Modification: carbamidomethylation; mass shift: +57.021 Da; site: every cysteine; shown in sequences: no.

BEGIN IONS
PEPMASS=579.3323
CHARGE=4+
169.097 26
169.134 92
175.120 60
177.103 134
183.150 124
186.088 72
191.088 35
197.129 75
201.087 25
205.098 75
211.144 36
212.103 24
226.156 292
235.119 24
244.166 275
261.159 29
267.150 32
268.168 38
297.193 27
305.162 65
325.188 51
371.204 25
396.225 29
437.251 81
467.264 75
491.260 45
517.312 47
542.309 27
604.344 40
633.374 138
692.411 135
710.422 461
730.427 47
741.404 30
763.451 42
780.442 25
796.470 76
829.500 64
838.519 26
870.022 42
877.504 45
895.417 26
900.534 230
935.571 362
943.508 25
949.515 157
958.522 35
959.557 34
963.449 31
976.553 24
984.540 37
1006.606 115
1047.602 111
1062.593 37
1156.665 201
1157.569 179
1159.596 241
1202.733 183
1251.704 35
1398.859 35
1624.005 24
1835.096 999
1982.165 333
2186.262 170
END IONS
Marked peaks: 244.166 -> y2+, 710.422 -> y7+, 838.519 -> y8+, 935.571 -> y9+, 1006.606 -> y10+, 1202.733 -> y12+, 1398.859 -> y14+, 1624.005 -> y16+, 1835.096 -> y19+, 1982.165 -> y20+, 2186.262 -> y22+, 186.088 -> b3+, 226.156 -> y2-H2O+, 297.193 -> y3-H2O+, 169.097 -> int(AP), 169.134 -> int(PV-CO), 177.103 -> int(GF-CO), 197.129 -> int(PV), 205.098 -> int(GF), 212.103 -> int(PGG), 268.168 -> int(PVA), 325.188 -> int(PVQ), 396.225 -> int(PVQA), 437.251 -> int(PGGPK), 467.264 -> int(PVQAA)
Sequence: GAGFFPGGPKPVPVAPKPVQAAPK
Confidence: 0.99
Also possible: nothing close
Modified residues: none
Formula: C111H172N28O26
Precursor mass error: +0.1 ppm
Matched intensity: 60%
Cleavages seen: 12 of 23
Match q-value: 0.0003
Protein: Linear gramicidin synthase subunit B (lgrB1, A0ABY3YSQ8)
Protein positions: 514-537

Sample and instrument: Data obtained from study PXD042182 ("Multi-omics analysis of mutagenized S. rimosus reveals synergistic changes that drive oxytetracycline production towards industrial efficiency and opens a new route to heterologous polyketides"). Sample species: Streptomyces rimosus subsp. rimosus. Sample details: material: cells. Protease: trypsin. Instrument of acquisition: Q Exactive HF. Fragments with a clear isotope pattern were recalculated as singly charged ions.